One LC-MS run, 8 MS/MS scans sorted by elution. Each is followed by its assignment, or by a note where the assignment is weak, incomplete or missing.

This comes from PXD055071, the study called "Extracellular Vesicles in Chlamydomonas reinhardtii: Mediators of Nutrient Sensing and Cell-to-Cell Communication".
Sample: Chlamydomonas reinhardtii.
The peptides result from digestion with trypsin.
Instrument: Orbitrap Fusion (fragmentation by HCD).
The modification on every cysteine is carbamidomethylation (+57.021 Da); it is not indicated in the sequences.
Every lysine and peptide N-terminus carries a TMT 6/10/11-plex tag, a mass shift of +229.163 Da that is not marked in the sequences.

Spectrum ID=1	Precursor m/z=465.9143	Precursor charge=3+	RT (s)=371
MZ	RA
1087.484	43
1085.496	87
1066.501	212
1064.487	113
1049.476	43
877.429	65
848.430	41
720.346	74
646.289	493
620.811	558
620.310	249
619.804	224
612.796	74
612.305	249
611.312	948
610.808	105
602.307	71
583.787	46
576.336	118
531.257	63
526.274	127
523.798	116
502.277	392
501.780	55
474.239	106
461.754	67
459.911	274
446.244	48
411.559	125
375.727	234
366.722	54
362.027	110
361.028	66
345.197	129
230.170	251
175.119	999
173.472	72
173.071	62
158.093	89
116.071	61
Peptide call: DEGDKW(diox)R (confidence 90%)
Precursor error: +1.1 ppm
Bonds covered: 6 of 6
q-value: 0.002
Order not shown by the fragments: none
What each peak is: y1 = 175.119 | b6^2+ = 611.312 | b4 = 646.289 | b5^2+ = 502.277 | prec-H2O^3+ = 459.911 | cleaved tag = 230.170 | y3^2+ = 375.727 | b1 = 345.197 | y6^2+ = 526.274 | internal-KW(diox) = 576.336 | b2 = 474.239 | y1-NH3 = 158.093 | b6-H2O^2+ = 602.307 | y5^2+ = 461.754 | b3 = 531.257 | a2 = 446.244

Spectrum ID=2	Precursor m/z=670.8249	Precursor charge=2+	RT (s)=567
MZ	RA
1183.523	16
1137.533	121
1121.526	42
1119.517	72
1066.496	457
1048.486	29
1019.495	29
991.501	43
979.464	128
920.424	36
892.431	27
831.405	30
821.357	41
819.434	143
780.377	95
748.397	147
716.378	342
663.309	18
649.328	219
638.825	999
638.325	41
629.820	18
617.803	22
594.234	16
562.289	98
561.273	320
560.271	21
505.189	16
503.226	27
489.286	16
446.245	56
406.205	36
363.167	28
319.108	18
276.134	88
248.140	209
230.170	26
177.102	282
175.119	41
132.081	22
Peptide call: TDDPM(diox)VVM(ox)R (confidence 40%)
What each peak is: prec-CH4SO^2+ = 638.825 | y6-CH4SO = 716.378 | b3 = 561.273 | y6 = 780.377 | b2 = 446.245 | a7 = 991.501 | b5 = 821.357 | y1 = 175.119 | b6 = 920.424 | y7-CH4SO = 831.405 | b7 = 1019.495 | a6 = 892.431 | cleaved tag = 230.170

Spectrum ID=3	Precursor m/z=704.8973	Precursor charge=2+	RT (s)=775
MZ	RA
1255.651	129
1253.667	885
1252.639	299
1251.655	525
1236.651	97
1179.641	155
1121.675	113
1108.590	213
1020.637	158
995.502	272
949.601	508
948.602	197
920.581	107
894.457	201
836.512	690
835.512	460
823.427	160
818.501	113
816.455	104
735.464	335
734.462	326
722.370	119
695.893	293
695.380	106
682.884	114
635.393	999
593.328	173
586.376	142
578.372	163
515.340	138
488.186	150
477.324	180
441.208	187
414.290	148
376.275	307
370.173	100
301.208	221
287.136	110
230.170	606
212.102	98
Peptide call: ALTATECGK (confidence 99%)
Precursor error: +0.2 ppm
Bonds covered: 7 of 8
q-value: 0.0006
Order not shown by the fragments: C7-G8
What each peak is: cleaved tag = 230.170 | y1 = 376.275 | prec-H2O^2+ = 695.893 | y7 = 995.502 | b1 = 301.208 | y8 = 1108.590 | y6 = 894.457 | y3 = 593.328 | y5 = 823.427 | b2 = 414.290 | b4 = 586.376 | b3 = 515.340 | y4 = 722.370

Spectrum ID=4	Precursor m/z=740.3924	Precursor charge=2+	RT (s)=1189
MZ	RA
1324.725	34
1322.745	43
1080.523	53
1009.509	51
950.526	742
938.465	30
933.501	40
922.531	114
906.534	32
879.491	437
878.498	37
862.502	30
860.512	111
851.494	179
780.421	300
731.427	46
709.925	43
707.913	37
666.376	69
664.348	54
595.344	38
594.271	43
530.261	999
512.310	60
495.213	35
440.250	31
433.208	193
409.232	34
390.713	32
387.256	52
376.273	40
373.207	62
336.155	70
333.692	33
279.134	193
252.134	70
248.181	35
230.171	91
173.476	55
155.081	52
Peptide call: GPPNANVAPPGPY (confidence 99%)
Precursor error: -1.2 ppm
Bonds covered: 8 of 12
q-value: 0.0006
Order not shown by the fragments: G1-N4, P12-Y13
What each peak is: y5 = 530.261 | b8 = 950.526 | b7 = 879.491 | b6 = 780.421 | y2 = 279.134 | y4 = 433.208 | a7 = 851.494 | a8 = 922.531 | cleaved tag = 230.171 | y3 = 336.155 | internal-PPG = 252.134 | b5 = 666.376 | internal-PG = 155.081 | b8-NH3 = 933.501 | b4 = 595.344

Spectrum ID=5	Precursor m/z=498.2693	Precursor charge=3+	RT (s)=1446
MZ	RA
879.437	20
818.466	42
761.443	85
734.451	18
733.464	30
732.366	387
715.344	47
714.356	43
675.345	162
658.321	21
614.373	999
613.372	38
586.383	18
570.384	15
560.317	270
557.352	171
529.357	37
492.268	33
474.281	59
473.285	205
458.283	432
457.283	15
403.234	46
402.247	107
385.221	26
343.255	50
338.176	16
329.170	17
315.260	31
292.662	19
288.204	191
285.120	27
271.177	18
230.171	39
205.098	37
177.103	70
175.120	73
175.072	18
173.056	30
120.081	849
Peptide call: IDVGFGN(deam)SANLR (confidence 99%)
Precursor error: -1.6 ppm
Bonds covered: 11 of 11
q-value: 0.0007
Order not shown by the fragments: none
What each peak is: b4 = 614.373 | imm F = 120.081 | b2 = 458.283 | y7 = 732.366 | y5 = 560.317 | y4 = 473.285 | y2 = 288.204 | b3 = 557.352 | y6 = 675.345 | y3 = 402.247 | b5 = 761.443 | y1 = 175.120 | internal-GF-CO = 177.103 | b1 = 343.255 | y7-NH3 = 715.344 | y7-H2O = 714.356 | b6 = 818.466 | cleaved tag = 230.171 | a3 = 529.357 | internal-GF = 205.098 | prec-H2O^3+ = 492.268 | a1 = 315.260 | internal-GN(deam) = 173.056 | y3-NH3 = 385.221 | y6-NH3 = 658.321 | y8 = 879.437 | a4 = 586.383 | y2-NH3 = 271.177 | y6-H2O^2+ = 329.170 | y6^2+ = 338.176

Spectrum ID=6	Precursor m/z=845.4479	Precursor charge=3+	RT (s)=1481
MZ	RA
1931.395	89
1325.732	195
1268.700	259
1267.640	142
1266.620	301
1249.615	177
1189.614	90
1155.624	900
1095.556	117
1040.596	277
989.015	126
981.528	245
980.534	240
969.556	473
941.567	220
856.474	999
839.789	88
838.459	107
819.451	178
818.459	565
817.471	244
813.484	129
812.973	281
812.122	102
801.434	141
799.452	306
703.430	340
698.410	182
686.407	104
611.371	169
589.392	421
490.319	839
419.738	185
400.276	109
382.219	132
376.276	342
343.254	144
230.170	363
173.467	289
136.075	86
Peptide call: LGPNSTGIADLGNNYN(deam)NVNK (confidence 70%) or LGPNSTGIADLGNN(deam)YNNVNK (confidence 25%)
Positional isomers that this scan does not fully resolve.
What each peak is, taking the likeliest candidate: b7 = 856.474 | b10 = 1155.624 | y2 = 490.319 | y5 = 818.459 | b8 = 969.556 | y3 = 589.392 | cleaved tag = 230.170 | y1 = 376.276 | y4 = 703.430 | b6 = 799.452 | y9 = 1266.620 | b9 = 1040.596 | b11 = 1268.700 | y6 = 981.528 | a8 = 941.567 | b12 = 1325.732 | b5 = 698.410 | y9-NH3 = 1249.615 | b4 = 611.371 | b1 = 343.254 | y5-NH3 = 801.434 | y7 = 1095.556 | b2 = 400.276 | b7-H2O = 838.459 | y4-NH3 = 686.407 | imm Y = 136.075

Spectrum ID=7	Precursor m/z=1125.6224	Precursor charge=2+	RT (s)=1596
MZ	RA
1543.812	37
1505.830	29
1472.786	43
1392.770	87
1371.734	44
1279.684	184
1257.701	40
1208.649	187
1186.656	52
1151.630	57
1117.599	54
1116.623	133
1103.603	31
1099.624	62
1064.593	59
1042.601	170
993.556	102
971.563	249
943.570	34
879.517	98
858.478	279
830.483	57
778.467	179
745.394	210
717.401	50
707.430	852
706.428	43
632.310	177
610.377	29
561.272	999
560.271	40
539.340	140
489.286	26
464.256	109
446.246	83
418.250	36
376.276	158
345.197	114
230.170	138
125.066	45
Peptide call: DTN(deam)ALLLAGSANTAPAYK (confidence 99%)
Precursor error: -0.3 ppm
Bonds covered: 17 of 17
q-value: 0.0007
Order not shown by the fragments: none
What each peak is: b3 = 561.272 | y4 = 707.430 | b6 = 858.478 | b7 = 971.563 | b5 = 745.394 | y10 = 1208.649 | y11 = 1279.684 | y5 = 778.467 | b4 = 632.310 | b8 = 1042.601 | y1 = 376.276 | y2 = 539.340 | cleaved tag = 230.170 | prec-H2O^2+ = 1116.623 | b1 = 345.197 | y7 = 993.556 | y6 = 879.517 | y12 = 1392.770 | b2 = 446.246 | b9 = 1099.624 | y8 = 1064.593 | y9 = 1151.630 | a6 = 830.483 | b10 = 1186.656 | a5 = 717.401 | b12 = 1371.734 | b13 = 1472.786 | b11 = 1257.701 | b14 = 1543.812 | a2 = 418.250 | a7 = 943.570 | y3 = 610.377

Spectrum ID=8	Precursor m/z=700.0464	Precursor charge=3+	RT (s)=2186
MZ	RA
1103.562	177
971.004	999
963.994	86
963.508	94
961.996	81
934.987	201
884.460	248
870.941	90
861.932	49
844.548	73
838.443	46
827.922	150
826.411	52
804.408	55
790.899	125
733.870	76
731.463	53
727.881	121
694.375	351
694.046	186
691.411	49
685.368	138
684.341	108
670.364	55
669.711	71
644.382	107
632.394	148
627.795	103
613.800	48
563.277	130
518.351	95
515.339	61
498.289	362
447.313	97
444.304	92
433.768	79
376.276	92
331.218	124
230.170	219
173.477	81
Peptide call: TIAECLADELVNAAK + a sodium ion in place of a proton (+21.982 Da) (site open) (confidence 90%)
What each peak is: y7^2+ = 498.289 | prec-NH3^3+ = 694.375 | y14^2+ = 884.460 | cleaved tag = 230.170 | prec-H2O^3+ = 694.046 | b8 = 1103.562 | y13^2+ = 827.922 | y4 = 632.394 | b1 = 331.218 | y11^2+ = 727.881 | b4 = 644.382 | y2 = 447.313 | y3 = 518.351 | b2 = 444.304 | y1 = 376.276 | y6 = 844.548 | b3 = 515.339 | b5 = 804.408 | y5 = 731.463